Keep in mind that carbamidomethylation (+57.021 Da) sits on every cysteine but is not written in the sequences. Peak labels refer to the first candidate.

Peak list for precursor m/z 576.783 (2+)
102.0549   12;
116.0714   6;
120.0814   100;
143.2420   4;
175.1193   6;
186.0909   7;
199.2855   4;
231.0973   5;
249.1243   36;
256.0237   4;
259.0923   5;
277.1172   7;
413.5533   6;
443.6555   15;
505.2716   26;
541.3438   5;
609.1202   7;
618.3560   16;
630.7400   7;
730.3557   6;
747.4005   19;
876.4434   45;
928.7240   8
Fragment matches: 102.05 -> immonium E, 120.08 -> immonium F, 175.12 -> y1, 231.10 -> int. EE-CO, 249.12 -> a2, 259.09 -> int. EE, 277.12 -> b2, 505.27 -> y4, 618.36 -> y5, 747.40 -> y6, 876.44 -> y7
Candidate: FEEEITQTR
Reliability: very high
Modifications: none; Molecular formula: C49H77N13O19; Matched intensity: 78%; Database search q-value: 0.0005; Order taken from the database: F1-E2, T6-T8

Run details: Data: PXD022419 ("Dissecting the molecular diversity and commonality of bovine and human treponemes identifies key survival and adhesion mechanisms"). Experimental condition: material: cell pellet. Protein digestion was performed with trypsin. Instrument = Q Exactive.